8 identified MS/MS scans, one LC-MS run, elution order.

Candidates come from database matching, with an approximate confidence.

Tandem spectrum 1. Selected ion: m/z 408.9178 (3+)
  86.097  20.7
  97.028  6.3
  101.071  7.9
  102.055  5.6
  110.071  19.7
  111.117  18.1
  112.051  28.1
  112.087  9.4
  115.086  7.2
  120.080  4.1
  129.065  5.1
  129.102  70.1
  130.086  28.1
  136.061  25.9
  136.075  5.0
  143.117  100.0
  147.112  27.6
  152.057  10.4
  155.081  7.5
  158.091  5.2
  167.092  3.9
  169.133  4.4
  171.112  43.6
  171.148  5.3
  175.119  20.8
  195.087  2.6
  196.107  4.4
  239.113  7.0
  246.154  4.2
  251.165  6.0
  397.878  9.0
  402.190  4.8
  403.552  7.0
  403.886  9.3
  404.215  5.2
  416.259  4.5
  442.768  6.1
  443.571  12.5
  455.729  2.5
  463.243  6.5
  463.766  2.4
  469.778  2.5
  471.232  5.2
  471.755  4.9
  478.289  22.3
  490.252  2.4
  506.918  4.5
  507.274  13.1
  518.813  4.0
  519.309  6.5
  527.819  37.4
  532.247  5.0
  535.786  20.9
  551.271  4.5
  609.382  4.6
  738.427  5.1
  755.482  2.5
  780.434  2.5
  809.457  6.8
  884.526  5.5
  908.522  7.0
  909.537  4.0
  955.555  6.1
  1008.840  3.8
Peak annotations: 147.11 y1, 755.48 y6, 884.53 y7, 442.77 y7^2, 955.56 y8, 478.29 y8^2, 527.82 y9^2, 171.11 b2, 129.10 y1-H2O, 130.09 y1-NH3, 518.81 y9-H2O^2, 519.31 y9-NH3^2, 143.12 a2, 471.23 int(AENR), 86.10 imm(L/I), 102.06 imm(E), 112.09 imm(R-NH3)
Leading candidate: AVVAENRPLKK
Confidence in the match: 99%
Explained intensity: 52%
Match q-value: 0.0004

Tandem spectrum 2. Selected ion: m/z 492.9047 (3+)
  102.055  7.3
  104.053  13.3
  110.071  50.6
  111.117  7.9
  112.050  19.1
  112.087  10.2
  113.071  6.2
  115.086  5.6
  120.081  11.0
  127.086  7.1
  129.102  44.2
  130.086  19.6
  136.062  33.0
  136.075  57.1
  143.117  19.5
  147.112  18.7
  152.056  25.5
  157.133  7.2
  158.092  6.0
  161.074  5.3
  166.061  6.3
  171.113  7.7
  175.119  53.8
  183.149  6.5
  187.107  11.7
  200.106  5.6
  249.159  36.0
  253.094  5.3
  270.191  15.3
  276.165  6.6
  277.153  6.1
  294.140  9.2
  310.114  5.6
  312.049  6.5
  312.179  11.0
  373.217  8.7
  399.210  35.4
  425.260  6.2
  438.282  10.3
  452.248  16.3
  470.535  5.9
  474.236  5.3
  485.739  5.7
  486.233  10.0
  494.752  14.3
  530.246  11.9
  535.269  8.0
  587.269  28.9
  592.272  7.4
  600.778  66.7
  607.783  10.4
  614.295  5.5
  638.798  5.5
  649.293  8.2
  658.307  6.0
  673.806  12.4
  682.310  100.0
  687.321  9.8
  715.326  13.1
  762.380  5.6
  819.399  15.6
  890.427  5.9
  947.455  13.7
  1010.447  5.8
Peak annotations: 175.12 y1, 312.18 y2, 399.21 y3, 200.11 y3^2, 530.25 y4, 587.27 y5, 294.14 y5^2, 658.31 y6, 715.33 y7, 600.78 y11^2, 682.31 y12^2, 277.15 b2, 762.38 b6, 819.40 b7, 890.43 b8, 947.46 b9, 474.24 b9^2, 158.09 y1-NH3, 592.27 y11-NH3^2, 673.81 y12-NH3^2, 249.16 a2, 104.05 imm(M), 110.07 imm(H), 112.09 imm(R-NH3), 136.08 imm(Y)
Leading candidate: IYVRDDGAGMSHR
Confidence in the match: 99%
Explained intensity: 57%
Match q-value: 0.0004

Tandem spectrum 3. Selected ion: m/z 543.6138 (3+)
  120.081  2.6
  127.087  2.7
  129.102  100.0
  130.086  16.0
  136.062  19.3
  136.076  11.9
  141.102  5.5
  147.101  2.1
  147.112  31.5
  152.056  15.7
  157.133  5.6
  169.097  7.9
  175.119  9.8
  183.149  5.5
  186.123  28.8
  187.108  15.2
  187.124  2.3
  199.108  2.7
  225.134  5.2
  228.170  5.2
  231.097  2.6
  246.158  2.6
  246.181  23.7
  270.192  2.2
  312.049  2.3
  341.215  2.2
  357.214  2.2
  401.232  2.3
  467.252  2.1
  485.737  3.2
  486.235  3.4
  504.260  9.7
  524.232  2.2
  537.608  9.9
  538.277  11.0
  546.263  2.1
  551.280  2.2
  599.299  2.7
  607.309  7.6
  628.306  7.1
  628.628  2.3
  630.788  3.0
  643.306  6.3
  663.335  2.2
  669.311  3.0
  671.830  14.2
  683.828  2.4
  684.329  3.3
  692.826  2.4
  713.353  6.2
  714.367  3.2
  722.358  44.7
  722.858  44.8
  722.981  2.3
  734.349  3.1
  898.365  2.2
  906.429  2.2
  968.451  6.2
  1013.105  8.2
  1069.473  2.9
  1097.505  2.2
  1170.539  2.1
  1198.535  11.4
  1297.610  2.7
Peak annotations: 147.11 y1, 246.18 y2, 607.31 y10^2, 671.83 y11^2, 722.36 y12^2, 186.12 b2, 129.10 y1-H2O, 130.09 y1-NH3, 228.17 y2-H2O, 357.21 y3-H2O, 713.35 y12-H2O^2, 169.10 b2-NH3, 537.61 precursor-H2O^3, 136.08 imm(Y), 722.86 y12^2 13C
Leading candidate: GKTEVYRGAEYEVK
Confidence in the match: 90%
Explained intensity: 61%
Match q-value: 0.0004

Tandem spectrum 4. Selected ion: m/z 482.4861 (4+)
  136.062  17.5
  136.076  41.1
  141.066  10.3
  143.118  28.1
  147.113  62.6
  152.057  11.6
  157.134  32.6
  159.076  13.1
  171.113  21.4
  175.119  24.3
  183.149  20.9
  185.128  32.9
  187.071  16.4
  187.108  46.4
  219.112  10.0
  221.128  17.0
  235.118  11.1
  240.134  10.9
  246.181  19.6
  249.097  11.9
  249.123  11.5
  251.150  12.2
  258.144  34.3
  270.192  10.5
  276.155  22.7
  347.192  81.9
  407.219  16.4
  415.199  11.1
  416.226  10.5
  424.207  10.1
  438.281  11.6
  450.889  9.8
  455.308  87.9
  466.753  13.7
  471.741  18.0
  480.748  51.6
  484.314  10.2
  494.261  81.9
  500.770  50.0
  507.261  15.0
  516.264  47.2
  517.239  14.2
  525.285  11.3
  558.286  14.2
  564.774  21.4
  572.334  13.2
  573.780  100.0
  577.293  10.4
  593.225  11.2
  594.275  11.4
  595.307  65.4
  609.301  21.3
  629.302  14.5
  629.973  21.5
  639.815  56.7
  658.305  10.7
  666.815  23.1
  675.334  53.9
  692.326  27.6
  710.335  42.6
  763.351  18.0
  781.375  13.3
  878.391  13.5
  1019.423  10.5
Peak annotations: 147.11 y1, 276.16 y2, 347.19 y3, 494.26 y4, 595.31 y5, 710.34 y6, 781.38 y7, 185.13 b2, 572.33 b5, 416.23 b8^2, 480.75 b9^2, 516.26 b10^2, 573.78 b11^2, 609.30 b12^2, 666.82 b13^2, 594.28 b17^3, 258.14 y2-H2O, 577.29 y5-H2O, 692.33 y6-H2O, 878.39 y8-H2O, 407.22 b8-H2O^2, 471.74 b9-H2O^2, 507.26 b10-H2O^2, 564.77 b11-H2O^2, 157.13 a2, 141.07 int(TG-H2O), 159.08 int(TG), 187.07 int(AD), 219.11 int(FA), 221.13 int(TF-CO), 249.12 int(TF), 251.15 int(LH)
Leading candidate: LALHHTGTEADADTFAEK
Confidence in the match: 99%
Explained intensity: 57%
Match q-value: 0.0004

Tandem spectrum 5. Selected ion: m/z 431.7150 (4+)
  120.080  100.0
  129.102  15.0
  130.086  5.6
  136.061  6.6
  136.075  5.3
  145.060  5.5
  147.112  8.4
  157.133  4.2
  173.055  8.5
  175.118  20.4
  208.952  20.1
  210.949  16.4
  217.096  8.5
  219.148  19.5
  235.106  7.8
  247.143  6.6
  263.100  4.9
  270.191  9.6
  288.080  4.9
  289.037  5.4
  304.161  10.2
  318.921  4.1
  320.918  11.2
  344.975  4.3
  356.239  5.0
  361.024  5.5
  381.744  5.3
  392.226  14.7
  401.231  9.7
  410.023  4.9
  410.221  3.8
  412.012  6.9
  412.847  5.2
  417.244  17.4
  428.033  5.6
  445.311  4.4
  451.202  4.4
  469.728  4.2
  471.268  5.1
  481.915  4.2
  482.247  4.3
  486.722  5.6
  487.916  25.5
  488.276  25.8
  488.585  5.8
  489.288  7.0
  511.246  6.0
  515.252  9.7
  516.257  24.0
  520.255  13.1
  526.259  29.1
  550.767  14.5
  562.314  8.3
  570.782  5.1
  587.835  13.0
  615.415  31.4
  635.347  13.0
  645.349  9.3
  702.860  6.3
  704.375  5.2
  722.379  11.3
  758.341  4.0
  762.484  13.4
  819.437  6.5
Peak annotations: 175.12 y1, 304.16 y2, 417.24 y3, 488.28 y4, 635.35 y5, 722.38 y6, 819.44 y7, 410.22 y7^2, 587.84 y10^2, 392.23 y10^3, 645.35 y11^2, 702.86 y12^2, 487.92 y13^3, 526.26 y14^3, 263.10 b2, 704.38 y6-H2O, 235.11 a2, 145.06 int(DG-CO), 173.06 int(DG), 288.08 int(DGD), 356.24 int(ARK), 471.27 int(DARK), 120.08 imm(F)
Leading candidate: FDGDDARKPSFAIER
Confidence in the match: 99%
Explained intensity: 49%
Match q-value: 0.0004

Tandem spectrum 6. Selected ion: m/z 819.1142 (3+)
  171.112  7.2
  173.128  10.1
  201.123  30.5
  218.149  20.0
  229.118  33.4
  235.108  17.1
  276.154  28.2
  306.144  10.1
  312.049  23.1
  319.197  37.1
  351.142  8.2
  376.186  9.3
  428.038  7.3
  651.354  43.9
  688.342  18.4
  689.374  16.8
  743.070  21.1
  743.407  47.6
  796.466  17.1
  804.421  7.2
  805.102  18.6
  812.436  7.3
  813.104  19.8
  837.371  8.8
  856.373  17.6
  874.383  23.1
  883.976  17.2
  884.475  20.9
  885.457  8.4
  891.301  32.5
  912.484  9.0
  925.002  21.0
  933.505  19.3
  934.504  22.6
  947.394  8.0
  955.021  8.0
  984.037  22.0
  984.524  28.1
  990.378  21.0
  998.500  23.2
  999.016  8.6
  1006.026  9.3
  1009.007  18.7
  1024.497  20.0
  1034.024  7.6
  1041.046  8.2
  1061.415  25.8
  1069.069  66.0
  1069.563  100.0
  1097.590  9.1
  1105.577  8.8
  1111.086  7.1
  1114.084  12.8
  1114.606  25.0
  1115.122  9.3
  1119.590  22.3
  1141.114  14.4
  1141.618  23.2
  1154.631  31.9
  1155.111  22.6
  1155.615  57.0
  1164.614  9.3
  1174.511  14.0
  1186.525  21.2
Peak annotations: 218.15 y2, 319.20 y3, 689.37 y7, 804.42 y8, 651.35 y12^2, 984.04 y18^2, 743.07 y20^3, 229.12 b2, 376.19 b3, 1154.63 b10, 883.98 b15^2, 933.51 b16^2, 1069.07 b19^2, 1119.59 b20^2, 1155.11 b21^2, 885.46 y9-H2O, 1105.58 y20-NH3^2, 925.00 b16-NH3^2, 1111.09 b20-NH3^2, 201.12 a2, 813.10 precursor-H2O^3, 743.41 y20^3 13C, 884.48 b15^2 13C, 1069.56 b19^2 13C, 1155.62 b21^2 13C
Leading candidate: VEFLTPPRVDLERVDVVGDTAK
Confidence in the match: 90%
Explained intensity: 54%
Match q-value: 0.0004

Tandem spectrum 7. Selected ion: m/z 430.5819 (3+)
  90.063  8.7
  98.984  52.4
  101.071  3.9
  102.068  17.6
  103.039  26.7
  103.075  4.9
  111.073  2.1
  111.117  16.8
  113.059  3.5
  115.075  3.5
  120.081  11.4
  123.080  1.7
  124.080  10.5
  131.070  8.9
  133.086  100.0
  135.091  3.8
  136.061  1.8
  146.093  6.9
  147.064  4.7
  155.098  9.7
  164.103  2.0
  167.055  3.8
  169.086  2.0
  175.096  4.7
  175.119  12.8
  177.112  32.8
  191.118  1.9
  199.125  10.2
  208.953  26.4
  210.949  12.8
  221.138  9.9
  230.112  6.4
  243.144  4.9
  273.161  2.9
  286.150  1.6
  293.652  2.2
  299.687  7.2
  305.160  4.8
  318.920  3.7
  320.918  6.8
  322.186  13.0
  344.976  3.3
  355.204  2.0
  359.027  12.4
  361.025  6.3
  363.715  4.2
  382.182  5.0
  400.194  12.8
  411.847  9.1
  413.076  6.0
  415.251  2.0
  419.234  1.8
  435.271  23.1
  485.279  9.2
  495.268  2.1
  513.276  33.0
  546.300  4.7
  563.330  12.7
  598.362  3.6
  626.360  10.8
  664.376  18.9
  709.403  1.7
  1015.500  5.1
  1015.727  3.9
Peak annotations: 175.12 y1, 322.19 y2, 435.27 y3, 563.33 y4, 664.38 y5, 286.15 b2, 400.19 b3, 513.28 b4, 626.36 b5, 305.16 y2-NH3, 546.30 y4-NH3, 382.18 b3-H2O, 495.27 b4-H2O, 709.40 b6-H2O, 355.20 b6-H2O^2, 419.23 b7-H2O^2, 485.28 a4, 598.36 a5, 101.07 imm(Q), 120.08 imm(F)
Leading candidate: ERNLLTQIFR
Confidence in the match: 99%
Explained intensity: 28%
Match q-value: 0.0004

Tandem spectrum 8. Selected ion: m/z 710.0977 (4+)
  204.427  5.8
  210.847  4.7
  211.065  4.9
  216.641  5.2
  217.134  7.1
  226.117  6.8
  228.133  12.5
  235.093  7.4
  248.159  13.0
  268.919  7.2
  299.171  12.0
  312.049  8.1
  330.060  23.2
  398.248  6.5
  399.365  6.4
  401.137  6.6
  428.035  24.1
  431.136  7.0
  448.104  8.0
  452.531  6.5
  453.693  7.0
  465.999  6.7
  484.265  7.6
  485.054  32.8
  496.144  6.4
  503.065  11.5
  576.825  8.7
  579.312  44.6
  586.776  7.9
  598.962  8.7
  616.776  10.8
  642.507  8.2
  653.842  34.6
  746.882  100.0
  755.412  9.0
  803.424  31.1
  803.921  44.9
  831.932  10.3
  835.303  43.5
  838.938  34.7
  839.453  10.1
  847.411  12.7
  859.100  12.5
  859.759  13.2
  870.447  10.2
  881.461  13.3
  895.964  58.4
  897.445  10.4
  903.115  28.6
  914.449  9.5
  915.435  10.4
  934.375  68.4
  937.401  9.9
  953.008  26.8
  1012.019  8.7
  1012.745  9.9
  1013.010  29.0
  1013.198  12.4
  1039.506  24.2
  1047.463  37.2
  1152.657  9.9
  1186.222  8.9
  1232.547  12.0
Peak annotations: 248.16 y2, 579.31 y5, 653.84 y12^2, 746.88 y13^2, 803.42 y14^2, 838.94 y15^2, 895.96 y16^2, 859.10 y23^3, 835.30 b7, 934.38 b8, 1047.46 b9, 1232.55 b11, 616.78 b11^2, 235.09 a2, 228.13 int(LN), 299.17 int(LNA), 803.92 y14^2 13C
Leading candidate: MMDDRDAVLNALWADRASNLPFSTK
Confidence in the match: 90%
Explained intensity: 53%
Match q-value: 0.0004

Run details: The specimen is from Caulobacter vibrioides NA1000. The sample: strain: NA1000; material: cells; genotype: wild type; time: exponential phase; medium: PYE; extract: SCX fraction, IMAC phosphopeptide enrichment. Protein cleavage by trypsin. Spectra were recorded on Q Exactive using HCD fragmentation.